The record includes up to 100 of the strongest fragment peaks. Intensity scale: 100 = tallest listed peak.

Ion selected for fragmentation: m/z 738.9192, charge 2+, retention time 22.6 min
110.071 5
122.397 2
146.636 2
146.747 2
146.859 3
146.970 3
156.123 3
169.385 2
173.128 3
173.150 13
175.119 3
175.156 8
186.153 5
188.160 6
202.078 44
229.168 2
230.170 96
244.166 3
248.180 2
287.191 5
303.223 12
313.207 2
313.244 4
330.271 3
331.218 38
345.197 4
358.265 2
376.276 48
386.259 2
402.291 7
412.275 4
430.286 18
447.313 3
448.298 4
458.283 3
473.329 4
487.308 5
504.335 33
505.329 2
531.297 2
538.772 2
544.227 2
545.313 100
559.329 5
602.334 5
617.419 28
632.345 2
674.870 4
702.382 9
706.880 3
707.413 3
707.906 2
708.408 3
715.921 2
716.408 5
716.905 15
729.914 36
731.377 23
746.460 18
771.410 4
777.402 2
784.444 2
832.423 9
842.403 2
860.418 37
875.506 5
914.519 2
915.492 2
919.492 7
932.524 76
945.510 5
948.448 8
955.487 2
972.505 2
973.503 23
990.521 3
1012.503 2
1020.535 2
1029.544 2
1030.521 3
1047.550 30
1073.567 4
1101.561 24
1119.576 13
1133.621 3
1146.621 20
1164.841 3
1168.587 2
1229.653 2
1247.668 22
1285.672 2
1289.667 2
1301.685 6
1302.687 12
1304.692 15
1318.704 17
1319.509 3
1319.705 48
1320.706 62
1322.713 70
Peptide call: (+229.16)-TVN(+0.98)GEELQK(+229.16)
Confidence in the match: secure, 99%
Modified residues: a TMT 6/10/11-plex tag on the N-terminus, deamidation on N3 and a TMT 6/10/11-plex tag on K9
Molecular formula: C58[13C]8H111N13[15N]2O22
Monoisotopic mass: 1475.8237 Da
Mass error: +0.1 ppm
Matched intensity: 58%
Backbone bonds with an ion: 8 of 8
Measured neutral mass: 1475.824 Da
Stretches of unproven order: none
Annotated peaks:
230.170	whole tag
303.223	a1
331.218	b1
358.265	y1-H2O
376.276	y1
402.291	a2
412.275	b2-H2O
430.286	b2
487.308	y2-NH3
504.335	y2
545.313	b3
602.334	b4
617.419	y3
729.914	prec-H2O^2+
731.377	b5
746.460	y4
832.423	a6
842.403	b6-H2O
860.418	b6
875.506	y5
914.519	y6-H2O
915.492	y6-NH3
932.524	y6
945.510	a7
955.487	b7-H2O
973.503	b7
1029.544	y7-H2O
1030.521	y7-NH3
1047.550	y7
1073.567	a8
1101.561	b8
1146.621	y8

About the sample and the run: Origin (species): Chryseobacterium sp. P567. Digestion protease: trypsin. Instrument: Orbitrap Exploris 480 (fragmentation by HCD).